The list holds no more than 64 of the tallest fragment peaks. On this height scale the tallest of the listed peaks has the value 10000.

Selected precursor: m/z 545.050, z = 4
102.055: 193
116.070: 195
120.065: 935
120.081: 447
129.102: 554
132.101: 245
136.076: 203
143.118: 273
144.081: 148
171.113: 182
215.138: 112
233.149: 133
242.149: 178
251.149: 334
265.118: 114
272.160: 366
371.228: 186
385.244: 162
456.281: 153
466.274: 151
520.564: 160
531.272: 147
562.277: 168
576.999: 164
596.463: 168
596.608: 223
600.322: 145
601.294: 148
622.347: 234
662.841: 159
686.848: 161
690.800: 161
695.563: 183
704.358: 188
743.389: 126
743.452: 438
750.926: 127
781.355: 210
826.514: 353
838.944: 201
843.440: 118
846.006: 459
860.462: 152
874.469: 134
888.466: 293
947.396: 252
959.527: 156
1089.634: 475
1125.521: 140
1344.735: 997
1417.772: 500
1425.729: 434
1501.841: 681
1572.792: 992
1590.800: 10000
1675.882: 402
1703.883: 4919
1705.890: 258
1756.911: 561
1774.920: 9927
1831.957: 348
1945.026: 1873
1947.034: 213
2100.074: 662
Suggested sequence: IHSKPPREQLGTMDIAIGLT (prob. 90%)
Formula: C95H161N27O29S
Calculated mass: 2176.1674 Da
Intensity explained: 75%
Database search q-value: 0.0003
Observed mass: 2176.171 Da
Peak labels: 102.055 [y1-18], 120.065 [y1], 143.118 [int. LG-28], 171.113 [int. LG], 215.138 [y2-18], 233.149 [y2], 242.149 [int. QL], 251.149 [b2], 272.160 [y3-18], 385.244 [y4-18], 456.281 [y5-18], 466.274 [b4], 622.347 [b11^2], 843.440 [b15-18^2], 1344.735 [b12], 1572.792 [b14-18], 1590.800 [b14], 1675.882 [a15], 1703.883 [b15], 1756.911 [b16-18], 1774.920 [b16], 1945.026 [b18]

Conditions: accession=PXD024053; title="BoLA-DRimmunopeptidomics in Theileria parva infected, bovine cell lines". The analysed material came from Bos taurus. The workflow contained no protease digestion step.